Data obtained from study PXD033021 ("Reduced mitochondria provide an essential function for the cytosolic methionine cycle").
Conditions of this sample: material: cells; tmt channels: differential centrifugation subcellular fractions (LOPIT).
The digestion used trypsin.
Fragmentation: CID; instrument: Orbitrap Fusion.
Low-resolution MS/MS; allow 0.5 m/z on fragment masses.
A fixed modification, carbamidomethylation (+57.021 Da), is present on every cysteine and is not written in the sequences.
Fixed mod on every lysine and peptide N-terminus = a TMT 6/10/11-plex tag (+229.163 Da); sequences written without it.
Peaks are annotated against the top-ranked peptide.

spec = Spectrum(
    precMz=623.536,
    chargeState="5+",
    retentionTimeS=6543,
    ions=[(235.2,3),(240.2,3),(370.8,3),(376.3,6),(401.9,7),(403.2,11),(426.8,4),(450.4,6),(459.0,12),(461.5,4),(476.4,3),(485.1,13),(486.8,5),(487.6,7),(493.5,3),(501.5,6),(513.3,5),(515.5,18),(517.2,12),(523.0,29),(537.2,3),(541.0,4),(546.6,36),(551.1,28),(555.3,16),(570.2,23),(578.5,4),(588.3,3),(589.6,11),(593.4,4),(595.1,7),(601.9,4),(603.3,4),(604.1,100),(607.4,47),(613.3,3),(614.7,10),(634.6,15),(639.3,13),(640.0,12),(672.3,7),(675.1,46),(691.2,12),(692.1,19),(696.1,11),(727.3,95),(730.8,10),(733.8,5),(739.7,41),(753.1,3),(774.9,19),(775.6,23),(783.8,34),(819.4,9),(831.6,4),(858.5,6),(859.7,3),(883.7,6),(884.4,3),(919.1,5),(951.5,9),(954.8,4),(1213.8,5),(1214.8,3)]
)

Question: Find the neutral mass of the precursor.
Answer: 3112.644 Da; that is (m/z − 1.00728) times 5.

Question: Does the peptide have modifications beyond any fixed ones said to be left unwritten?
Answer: No modifications to list.

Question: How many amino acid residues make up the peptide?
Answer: 24 residues long.

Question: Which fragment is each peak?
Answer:
  604.1 y8^2
  727.3 b11^2
  607.4 b8^2
  675.1 y10^2
  739.7 y11^2
  783.8 b12^2
  551.1 b7^2
  515.5 b6^2
  555.3 y7^2
  634.6 y16^3
  639.3 y9^2
  517.2 y12^3
  691.2 b10^2
  459.0 b5^2
  696.1 y18^3
  819.4 b13^2
  951.5 y16^2
  401.9 b4^2
  883.7 b14^2
  858.5 y5
  376.3 y1
  486.8 y6^2
  1213.8 b8
  919.1 b15^2
  513.3 y2
  831.6 y13^2
  1214.8 b8+i
  859.7 y5+i
  537.2 b2

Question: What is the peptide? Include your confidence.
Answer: FCHQNLALPAALAEAAPHNPFTHK
Estimated probability: 99%
Not ruled out: none in contention

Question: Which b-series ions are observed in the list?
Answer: b2, b4, b5, b6, b7, b8, b10, b11, b12, b13, b14 and b15.

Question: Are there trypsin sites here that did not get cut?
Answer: It has none.

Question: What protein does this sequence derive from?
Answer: Phosphoenolpyruvate synthase (PAPYR_4885, A0ABQ8UKY7), residues 484 to 507; the same sequence is also encoded elsewhere (other genes: 1).

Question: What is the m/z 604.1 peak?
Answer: m/z 604.1 is identified as y8^2, representing the last 8 residues (PHNPFTHK), charge 2+.